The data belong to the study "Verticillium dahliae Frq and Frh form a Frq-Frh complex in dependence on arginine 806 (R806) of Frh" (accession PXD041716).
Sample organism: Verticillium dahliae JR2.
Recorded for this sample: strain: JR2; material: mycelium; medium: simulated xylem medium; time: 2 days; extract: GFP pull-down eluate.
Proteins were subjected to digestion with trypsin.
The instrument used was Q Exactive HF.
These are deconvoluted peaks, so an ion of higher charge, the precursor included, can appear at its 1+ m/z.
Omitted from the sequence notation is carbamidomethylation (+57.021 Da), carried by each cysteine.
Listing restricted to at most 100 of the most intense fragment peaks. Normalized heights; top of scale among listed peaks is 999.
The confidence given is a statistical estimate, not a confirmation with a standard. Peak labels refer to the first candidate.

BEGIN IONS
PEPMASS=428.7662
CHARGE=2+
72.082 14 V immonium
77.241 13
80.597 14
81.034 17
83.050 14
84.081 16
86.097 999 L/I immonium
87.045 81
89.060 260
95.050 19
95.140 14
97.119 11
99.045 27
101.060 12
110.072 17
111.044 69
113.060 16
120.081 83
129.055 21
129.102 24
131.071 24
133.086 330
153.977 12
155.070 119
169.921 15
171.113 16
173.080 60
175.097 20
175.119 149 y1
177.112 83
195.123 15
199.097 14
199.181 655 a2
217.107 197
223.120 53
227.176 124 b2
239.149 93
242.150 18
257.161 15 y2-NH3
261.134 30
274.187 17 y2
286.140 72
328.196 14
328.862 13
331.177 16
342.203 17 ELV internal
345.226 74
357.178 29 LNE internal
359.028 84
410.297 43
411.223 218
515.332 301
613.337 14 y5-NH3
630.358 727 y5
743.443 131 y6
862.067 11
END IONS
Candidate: ILNELVR, probability 75%; else anything else, probability 25%